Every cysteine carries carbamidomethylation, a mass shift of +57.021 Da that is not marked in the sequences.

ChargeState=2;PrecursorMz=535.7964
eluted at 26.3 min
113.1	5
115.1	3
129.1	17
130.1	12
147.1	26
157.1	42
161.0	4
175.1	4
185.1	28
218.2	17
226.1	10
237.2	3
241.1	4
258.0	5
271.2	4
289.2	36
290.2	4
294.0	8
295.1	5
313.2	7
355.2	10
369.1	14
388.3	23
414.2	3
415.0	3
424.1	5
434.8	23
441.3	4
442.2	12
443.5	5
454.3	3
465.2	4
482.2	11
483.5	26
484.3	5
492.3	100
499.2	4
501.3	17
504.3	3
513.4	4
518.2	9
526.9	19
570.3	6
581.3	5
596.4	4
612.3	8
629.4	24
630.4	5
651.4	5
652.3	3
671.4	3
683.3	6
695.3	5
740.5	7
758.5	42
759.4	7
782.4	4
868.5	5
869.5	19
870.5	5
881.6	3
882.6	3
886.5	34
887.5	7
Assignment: SPQEQLVAAK
P(correct): 99%
Molecular formula: C46H79N13O16
Calculated monoisotopic mass: 1069.5768 Da
Precursor error: +1.4 ppm
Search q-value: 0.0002
Source protein: Polyribonucleotide nucleotidyltransferase (pnp, A0A7Y7QUY1)
Residues the ladder does not order: none
Peak labels:
147.1	y1
218.2	y2
289.2	y3
388.3	y4
501.3	y5
629.4	y6
758.5	y7
886.5	y8
492.3	y9++
185.1	b2
313.2	b3
442.2	b4
570.3	b5
683.3	b6
782.4	b7
129.1	y1-H2O
271.2	y3-H2O
740.5	y7-H2O
868.5	y8-H2O
869.5	y8-NH3
434.8	y8-H2O++
483.5	y9-H2O++
424.1	b4-H2O
157.1	a2
414.2	a4
526.9	precursor-H2O++
630.4	y6 13C
759.4	y7 13C
870.5	y8-NH3 13C
887.5	y8 13C

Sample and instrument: The study covers Rhizobium sp. Leaf68 and Sphingomonas sp. Leaf257. Protease used: trypsin. Spectra were acquired by HCD fragmentation; the instrument was Orbitrap Fusion. Fragment m/z values are accurate only to about 0.5.